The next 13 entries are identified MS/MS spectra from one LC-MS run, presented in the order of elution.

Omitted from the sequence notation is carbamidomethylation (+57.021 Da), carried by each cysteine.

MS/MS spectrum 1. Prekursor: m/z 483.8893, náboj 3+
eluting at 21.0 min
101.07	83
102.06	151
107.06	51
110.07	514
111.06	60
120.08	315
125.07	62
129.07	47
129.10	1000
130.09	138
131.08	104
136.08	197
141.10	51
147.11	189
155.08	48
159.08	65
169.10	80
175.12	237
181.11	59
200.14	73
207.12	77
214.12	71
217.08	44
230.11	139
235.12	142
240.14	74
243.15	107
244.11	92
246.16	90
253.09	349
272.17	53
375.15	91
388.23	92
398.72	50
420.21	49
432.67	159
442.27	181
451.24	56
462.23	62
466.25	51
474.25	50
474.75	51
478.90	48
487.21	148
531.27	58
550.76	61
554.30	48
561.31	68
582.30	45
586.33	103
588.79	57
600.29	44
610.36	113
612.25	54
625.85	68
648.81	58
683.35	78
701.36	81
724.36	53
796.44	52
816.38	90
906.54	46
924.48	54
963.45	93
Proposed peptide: HDPHFDDTPAAAR [0.99]
Precursor neutral mass: 1448.646 Da
Residues whose order the peaks leave open: H1-D2
Matched peaks:
175.12 y1
246.16 y2
388.23 y4
243.15 y5^2
586.33 y6
701.36 y7
816.38 y8
963.45 y9
550.76 y10^2
253.09 b2
487.21 b4
244.11 b4^2
375.15 b6^2
432.67 b7^2
683.35 y7-18
214.12 int. AAA
240.14 int. PAA
612.25 int. PHFDD
110.07 immonium H
120.08 immonium F

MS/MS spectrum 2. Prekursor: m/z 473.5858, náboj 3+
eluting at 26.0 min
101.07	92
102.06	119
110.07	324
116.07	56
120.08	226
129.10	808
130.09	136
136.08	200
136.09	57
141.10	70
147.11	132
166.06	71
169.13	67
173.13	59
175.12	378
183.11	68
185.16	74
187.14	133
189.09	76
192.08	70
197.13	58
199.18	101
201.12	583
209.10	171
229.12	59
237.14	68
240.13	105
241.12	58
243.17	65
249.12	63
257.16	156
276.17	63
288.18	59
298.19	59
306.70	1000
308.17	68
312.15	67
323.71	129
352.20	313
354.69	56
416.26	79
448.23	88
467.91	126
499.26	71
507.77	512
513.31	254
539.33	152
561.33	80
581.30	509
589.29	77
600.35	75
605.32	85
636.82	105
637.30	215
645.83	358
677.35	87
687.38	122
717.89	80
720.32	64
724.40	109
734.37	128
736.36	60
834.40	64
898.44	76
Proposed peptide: KEFPVDVEGSRR [0.90]
Precursor neutral mass: 1417.736 Da
Residues whose order the peaks leave open: P4-D6, V7-R11
Matched peaks:
175.12 y1
352.20 y6^2
507.77 y9^2
581.30 y10^2
645.83 y11^2
499.26 y9-17^2
636.82 y11-18^2
240.13 b2-18
241.12 b2-17
467.91 precursor-17^3
312.15 int. PVD
102.06 immonium E
120.08 immonium F

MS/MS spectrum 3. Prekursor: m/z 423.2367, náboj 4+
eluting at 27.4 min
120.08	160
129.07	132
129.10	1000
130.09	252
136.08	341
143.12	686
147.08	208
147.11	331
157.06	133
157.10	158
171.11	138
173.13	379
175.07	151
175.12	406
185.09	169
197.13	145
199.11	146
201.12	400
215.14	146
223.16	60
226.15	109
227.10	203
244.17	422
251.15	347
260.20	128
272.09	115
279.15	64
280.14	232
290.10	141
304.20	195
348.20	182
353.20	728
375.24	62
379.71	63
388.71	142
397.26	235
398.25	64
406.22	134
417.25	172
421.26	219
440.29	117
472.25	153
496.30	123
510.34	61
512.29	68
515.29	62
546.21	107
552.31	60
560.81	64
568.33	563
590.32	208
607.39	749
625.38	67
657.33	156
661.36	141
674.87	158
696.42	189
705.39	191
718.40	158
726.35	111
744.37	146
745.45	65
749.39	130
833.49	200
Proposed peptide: ISGNNKGVSPEPIHLK [0.90]
Precursor neutral mass: 1688.918 Da
Residues whose order the peaks leave open: I1-S2, G3-S9, P10-E11
Matched peaks:
147.11 y1
260.20 y2
397.26 y3
510.34 y4
607.39 y5
304.20 y5^2
833.49 y7
417.25 y7^2
201.12 b2
129.10 y1-18
130.09 y1-17
173.13 a2
348.20 int. PIH

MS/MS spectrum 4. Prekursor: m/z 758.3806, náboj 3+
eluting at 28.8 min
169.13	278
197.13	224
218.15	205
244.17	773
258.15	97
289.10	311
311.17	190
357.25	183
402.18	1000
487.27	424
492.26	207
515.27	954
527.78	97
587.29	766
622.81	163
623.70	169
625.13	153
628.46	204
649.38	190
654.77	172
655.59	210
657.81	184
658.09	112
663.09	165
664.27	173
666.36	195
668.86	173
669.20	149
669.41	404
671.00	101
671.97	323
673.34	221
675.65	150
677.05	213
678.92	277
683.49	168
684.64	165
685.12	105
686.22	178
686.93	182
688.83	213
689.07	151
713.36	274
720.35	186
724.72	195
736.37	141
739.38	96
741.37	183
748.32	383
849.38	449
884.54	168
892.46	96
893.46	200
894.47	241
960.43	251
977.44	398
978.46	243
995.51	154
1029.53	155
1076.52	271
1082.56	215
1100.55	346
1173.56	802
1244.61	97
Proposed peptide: ETDQKKEAVAPVQEESDLEK [0.90]
Precursor neutral mass: 2272.120 Da
Residues whose order the peaks leave open: E1-V9, E15-K20
Matched peaks:
720.35 y6
849.38 y7
977.44 y8
1076.52 y9
1173.56 y10
587.29 y10^2
1244.61 y11
622.81 y11^2
1029.53 b9
515.27 b9^2
1100.55 b10
258.15 y2-18
960.43 y8-17
713.36 b6-17
1082.56 b10-18

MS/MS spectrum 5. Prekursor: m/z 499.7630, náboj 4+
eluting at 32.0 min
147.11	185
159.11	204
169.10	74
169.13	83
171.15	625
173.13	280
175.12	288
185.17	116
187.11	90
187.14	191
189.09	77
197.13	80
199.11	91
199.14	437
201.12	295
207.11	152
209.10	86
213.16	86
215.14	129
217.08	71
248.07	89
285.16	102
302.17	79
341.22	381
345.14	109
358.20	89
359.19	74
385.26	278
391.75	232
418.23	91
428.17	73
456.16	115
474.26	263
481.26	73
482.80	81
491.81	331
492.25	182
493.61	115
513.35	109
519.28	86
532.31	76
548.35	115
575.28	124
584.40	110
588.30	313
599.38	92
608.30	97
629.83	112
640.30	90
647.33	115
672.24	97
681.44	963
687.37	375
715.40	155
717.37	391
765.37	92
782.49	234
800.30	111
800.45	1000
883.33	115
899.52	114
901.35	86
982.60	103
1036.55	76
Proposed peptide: SCAHSEQTLSLTPAKPIR [0.99]
Precursor neutral mass: 1995.023 Da
Residues whose order the peaks leave open: S1-C2, A3-H4, S5-E6, S10-L11, P16-I17
Matched peaks:
175.12 y1
385.26 y3
513.35 y4
584.40 y5
681.44 y6
341.22 y6^2
782.49 y7
391.75 y7^2
982.60 y9
491.81 y9^2
548.35 y10^2
248.07 b2
456.16 b4
672.24 b6
800.30 b7
901.35 b8
482.80 y9-18^2
883.33 b8-18
428.17 a4
302.17 int. TLS

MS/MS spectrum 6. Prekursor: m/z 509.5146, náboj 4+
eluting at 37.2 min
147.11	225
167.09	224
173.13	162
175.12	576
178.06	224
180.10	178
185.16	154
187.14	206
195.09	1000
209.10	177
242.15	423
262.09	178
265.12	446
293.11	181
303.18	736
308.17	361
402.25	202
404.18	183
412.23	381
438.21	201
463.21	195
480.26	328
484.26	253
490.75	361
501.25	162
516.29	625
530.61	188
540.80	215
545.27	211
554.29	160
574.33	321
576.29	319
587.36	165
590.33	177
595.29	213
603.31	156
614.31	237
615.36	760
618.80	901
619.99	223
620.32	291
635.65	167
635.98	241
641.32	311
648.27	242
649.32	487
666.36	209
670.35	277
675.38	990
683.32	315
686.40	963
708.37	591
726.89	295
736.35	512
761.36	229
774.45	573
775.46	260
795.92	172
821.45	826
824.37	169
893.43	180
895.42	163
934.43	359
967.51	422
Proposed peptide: INM[Oxidation]AHLCVIGSHAVNGVAR [0.99]
Precursor neutral mass: 2034.029 Da
Residues whose order the peaks leave open: G10-S11, G16-A18
Matched peaks:
175.12 y1
402.25 y4
516.29 y5
615.36 y6
686.40 y7
412.23 y8^2
967.51 y10
484.26 y10^2
540.80 y11^2
590.33 y12^2
670.35 y13^2
726.89 y14^2
530.61 y15^3
554.29 y16^3
603.31 y17^3
641.32 y18^3
545.27 b15^3
308.17 int. HAV

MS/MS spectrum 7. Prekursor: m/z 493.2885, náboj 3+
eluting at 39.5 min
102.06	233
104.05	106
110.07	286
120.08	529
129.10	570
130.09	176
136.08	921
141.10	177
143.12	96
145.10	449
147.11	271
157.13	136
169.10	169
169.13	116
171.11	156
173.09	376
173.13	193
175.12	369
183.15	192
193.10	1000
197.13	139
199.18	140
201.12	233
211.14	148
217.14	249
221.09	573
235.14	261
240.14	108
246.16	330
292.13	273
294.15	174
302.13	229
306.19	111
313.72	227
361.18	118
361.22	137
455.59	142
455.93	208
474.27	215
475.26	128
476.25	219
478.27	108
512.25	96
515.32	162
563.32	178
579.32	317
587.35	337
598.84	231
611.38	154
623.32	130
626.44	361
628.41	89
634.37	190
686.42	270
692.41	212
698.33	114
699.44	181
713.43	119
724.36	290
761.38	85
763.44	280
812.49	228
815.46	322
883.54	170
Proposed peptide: LPAAGGGAAGEPLKLR [0.90]
Precursor neutral mass: 1476.844 Da
Residues whose order the peaks leave open: G5-A8, G10-E11, P12-L15
Matched peaks:
175.12 y1
626.44 y5
313.72 y5^2
812.49 y7
883.54 y8
563.32 y12^2
598.84 y13^2
455.59 y15^3
211.14 b2
183.15 a2
102.06 immonium E
455.93 y15^3 isotope

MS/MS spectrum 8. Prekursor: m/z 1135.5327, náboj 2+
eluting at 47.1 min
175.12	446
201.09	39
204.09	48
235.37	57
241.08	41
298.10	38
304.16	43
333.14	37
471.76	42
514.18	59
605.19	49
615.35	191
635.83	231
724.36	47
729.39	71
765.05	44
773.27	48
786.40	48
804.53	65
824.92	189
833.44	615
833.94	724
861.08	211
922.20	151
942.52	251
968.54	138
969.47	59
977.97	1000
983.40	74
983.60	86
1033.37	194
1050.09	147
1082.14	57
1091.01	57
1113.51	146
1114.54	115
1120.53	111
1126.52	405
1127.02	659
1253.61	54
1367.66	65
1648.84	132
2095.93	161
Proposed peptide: [Acetyl]-ASDCEPALNQAEGRNPTLER [0.99]
Precursor neutral mass: 2269.051 Da
Residues whose order the peaks leave open: A1-S2, C4-E5, P6-A7, L8-N9, Q10-E12, G13-R14, P16-L18
Matched peaks:
175.12 y1
304.16 y2
615.35 y5
729.39 y6
942.52 y8
635.83 y11^2
833.44 y15^2
977.97 y17^2
201.09 b2
605.19 b5
773.27 b7
2095.93 b19
1253.61 y11-17
1367.66 y12-17
1648.84 y15-17
824.92 y15-17^2
969.47 y17-17^2
298.10 b3-18
1126.52 precursor-18^2
1127.02 precursor-17^2
833.94 y15^2 isotope

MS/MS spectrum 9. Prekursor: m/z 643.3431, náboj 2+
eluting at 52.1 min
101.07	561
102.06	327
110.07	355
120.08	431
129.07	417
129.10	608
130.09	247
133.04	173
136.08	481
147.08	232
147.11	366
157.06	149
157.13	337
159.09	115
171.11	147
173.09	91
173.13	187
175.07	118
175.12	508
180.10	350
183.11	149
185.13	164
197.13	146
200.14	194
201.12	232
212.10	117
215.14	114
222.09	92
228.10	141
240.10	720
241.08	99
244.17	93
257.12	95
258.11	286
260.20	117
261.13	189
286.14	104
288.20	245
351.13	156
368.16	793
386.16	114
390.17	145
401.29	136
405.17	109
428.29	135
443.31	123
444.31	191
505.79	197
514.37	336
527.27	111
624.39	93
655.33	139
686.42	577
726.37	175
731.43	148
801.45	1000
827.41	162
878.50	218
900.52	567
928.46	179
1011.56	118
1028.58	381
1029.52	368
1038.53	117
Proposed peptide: EQQVDGDLLLR [0.99]
Precursor neutral mass: 1284.672 Da
Residues whose order the peaks leave open: E1-Q2, G6-D7
Matched peaks:
175.12 y1
288.20 y2
401.29 y3
514.37 y4
686.42 y6
801.45 y7
900.52 y8
1028.58 y9
258.11 b2
386.16 b3
505.79 y9-18^2
240.10 b2-18
241.08 b2-17
368.16 b3-18
102.06 a1
286.14 int. GDL
101.07 immonium Q
Apparently also in the isolation window: IM[Oxidation]EVIDAITTTAQSHQR, 3+, precursor 643.99. Ions: b2 261.13, y4 527.27, y5 655.33, y6 726.37, y7 827.41, y8 928.46

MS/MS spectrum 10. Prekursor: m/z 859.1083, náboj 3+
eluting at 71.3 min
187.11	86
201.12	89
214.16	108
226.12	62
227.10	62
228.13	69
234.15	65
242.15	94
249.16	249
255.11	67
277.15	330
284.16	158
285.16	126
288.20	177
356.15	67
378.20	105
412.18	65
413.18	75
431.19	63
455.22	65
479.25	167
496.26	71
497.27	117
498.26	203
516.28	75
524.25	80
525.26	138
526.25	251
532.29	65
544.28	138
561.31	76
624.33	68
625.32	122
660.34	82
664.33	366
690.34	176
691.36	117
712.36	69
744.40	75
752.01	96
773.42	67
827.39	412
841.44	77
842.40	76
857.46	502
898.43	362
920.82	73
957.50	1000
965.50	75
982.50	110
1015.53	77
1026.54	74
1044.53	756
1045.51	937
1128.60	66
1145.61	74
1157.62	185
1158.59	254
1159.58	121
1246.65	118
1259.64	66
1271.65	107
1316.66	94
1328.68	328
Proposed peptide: QIVKDVLEGYNGTIFAYGQTSSGK [0.90]
Precursor neutral mass: 2574.303 Da
Residues whose order the peaks leave open: Q1-I2, V3-Y10, G18-Q19, S21-K24
Matched peaks:
378.20 y4
479.25 y5
664.33 y7
827.39 y8
898.43 y9
1045.51 y10
1158.59 y11
242.15 b2
1145.61 b10
1259.64 b11
1316.66 b12
187.11 y2-17
284.16 b5-17^2
1128.60 b10-17
214.16 a2
Apparently also in the isolation window: LYIGNLSPAVTADDLR, 2+, precursor 859.46. Ions: b2 277.15, y2 288.20, b5 561.31, y6 690.34, y9 957.50, y10 1044.53, y11 1157.62, y12 1271.65, y13 1328.68

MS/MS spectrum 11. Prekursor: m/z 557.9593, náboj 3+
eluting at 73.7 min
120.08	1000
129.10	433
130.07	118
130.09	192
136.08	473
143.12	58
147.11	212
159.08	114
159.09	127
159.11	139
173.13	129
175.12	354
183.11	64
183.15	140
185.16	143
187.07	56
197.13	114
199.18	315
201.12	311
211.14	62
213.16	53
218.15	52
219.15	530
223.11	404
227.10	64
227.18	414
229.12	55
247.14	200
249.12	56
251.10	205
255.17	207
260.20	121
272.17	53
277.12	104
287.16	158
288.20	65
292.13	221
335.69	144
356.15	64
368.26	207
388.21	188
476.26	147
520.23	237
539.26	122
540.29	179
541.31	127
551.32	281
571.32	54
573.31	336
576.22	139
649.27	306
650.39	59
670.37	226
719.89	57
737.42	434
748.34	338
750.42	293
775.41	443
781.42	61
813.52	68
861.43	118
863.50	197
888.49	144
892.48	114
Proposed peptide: FVAWM[Oxidation]NGLSVYQIK [0.90]
Precursor neutral mass: 1670.856 Da
Residues whose order the peaks leave open: F1-V2, A3-L8, Y11-Q12
Matched peaks:
147.11 y1
260.20 y2
551.32 y4
650.39 y5
737.42 y6
247.14 b2
129.10 y1-18
130.09 y1-17
219.15 a2
120.08 immonium F
136.08 immonium Y
159.09 immonium W

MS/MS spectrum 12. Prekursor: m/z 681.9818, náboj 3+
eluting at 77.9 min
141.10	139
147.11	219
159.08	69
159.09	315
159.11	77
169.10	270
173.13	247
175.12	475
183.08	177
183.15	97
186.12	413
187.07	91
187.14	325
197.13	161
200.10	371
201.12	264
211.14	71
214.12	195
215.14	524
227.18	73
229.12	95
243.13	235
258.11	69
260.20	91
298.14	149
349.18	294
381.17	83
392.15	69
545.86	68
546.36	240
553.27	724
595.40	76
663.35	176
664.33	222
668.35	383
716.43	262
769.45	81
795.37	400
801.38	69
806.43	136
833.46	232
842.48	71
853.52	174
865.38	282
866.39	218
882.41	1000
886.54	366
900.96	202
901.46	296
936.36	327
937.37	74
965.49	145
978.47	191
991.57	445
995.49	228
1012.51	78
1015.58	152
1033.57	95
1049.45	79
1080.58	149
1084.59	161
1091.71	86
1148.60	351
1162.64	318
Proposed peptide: VSENDFEDLLSNQGFSSR [0.90]
Precursor neutral mass: 2042.924 Da
Residues whose order the peaks leave open: V1-D8, N12-Q13, G14-F15
Matched peaks:
175.12 y1
349.18 y3
553.27 y5
795.37 y7
882.41 y8
995.49 y9
936.36 b8
1049.45 b9
865.38 y8-17
978.47 y9-17
169.10 b2-18
298.14 b3-18
159.11 a2
392.15 int. DFE

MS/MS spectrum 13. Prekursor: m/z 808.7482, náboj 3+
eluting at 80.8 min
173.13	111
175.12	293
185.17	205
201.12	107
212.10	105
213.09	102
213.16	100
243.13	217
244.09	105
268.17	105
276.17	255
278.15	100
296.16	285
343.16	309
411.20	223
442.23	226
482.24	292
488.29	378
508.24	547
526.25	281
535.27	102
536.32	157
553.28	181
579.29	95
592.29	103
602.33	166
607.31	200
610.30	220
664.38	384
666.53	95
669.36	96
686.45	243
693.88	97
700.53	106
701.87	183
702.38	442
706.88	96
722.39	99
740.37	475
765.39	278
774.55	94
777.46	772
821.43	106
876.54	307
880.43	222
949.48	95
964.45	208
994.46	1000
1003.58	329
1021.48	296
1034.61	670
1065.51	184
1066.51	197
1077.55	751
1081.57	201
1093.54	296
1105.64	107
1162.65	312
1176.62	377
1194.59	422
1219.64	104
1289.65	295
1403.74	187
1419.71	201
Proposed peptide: AGGPGAAAGPGEAGPGSGAGTVLQFLTR [0.99]
Precursor neutral mass: 2423.223 Da
Residues whose order the peaks leave open: A1-A6, P10-A13, P15-S17, G20-T21, F25-L26
Matched peaks:
175.12 y1
276.17 y2
536.32 y4
664.38 y5
777.46 y6
876.54 y7
1034.61 y9
1105.64 y10
1162.65 y11
702.38 y14^2
411.20 b6
482.24 b7
553.28 b8
610.30 b9
964.45 b13
1021.48 b14
693.88 y14-17^2
722.39 y15-17^2
535.27 b8-18
592.29 b9-18
212.10 int. GGP
488.29 int. VLQF

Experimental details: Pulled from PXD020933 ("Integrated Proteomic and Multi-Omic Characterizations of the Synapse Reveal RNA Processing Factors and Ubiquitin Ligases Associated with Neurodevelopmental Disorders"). The study's record names Homo sapiens and Mus musculus. The sample: strain: hiPSC-derived induced neurons; material: induced neurons; time: 3 weeks; extract: postsynaptic density fraction. Protein digestion was performed with trypsin. Instrument: Q Exactive; fragmentation: HCD.